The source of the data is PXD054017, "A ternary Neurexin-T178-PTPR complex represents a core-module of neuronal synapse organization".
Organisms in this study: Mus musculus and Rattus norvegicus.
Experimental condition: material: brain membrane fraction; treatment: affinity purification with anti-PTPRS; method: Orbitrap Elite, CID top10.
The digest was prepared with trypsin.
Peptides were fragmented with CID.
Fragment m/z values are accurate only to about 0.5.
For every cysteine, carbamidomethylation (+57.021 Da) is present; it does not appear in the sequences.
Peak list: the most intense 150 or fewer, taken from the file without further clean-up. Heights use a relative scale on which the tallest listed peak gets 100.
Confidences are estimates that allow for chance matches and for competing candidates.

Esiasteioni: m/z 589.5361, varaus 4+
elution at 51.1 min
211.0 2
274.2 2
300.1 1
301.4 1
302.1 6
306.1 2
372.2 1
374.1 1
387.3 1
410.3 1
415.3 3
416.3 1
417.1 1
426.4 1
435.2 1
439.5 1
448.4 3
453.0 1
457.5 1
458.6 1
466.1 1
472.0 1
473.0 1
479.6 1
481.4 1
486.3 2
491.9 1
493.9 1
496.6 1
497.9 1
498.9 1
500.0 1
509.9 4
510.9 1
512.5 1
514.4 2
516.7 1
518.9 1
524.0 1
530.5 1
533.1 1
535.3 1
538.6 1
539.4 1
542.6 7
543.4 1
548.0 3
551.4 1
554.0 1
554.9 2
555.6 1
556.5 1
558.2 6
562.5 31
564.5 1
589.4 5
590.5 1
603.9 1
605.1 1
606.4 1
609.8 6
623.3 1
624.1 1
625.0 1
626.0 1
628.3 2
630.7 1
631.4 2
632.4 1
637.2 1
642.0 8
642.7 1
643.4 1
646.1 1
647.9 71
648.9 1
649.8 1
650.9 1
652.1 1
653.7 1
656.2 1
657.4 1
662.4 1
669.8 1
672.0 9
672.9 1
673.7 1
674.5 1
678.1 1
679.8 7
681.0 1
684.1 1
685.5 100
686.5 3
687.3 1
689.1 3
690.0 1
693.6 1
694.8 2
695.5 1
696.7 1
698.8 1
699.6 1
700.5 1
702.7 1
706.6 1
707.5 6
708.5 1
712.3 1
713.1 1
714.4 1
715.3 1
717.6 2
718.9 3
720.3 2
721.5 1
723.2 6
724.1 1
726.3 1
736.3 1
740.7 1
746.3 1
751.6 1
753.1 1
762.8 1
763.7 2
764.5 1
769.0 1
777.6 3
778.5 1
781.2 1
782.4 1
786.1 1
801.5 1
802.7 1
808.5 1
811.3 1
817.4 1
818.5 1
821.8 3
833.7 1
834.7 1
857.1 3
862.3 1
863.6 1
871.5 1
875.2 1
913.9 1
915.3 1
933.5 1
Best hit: [+27.9949]-CLLNNADLAPHHPKDPVEMR
Reliability: 0.80
Runners-up: none in contention
Peak labels:
- 631.4: y5
- 672.0: y11 2+
- 448.4: y11 3+
- 707.5: y12 2+
- 509.9: y13 3+
- 821.8: y14 2+
- 857.1: y15 2+
- 609.8: y16 3+
- 647.9: y17 3+
- 685.5: y18 3+
- 723.2: y19 3+
- 302.1: b2
- 415.3: b3
- 274.2: a2
- 642.0: y17-H2O 3+ or y17-NH3 3+
- 416.3: b3 M+1
- 632.4: y5 M+1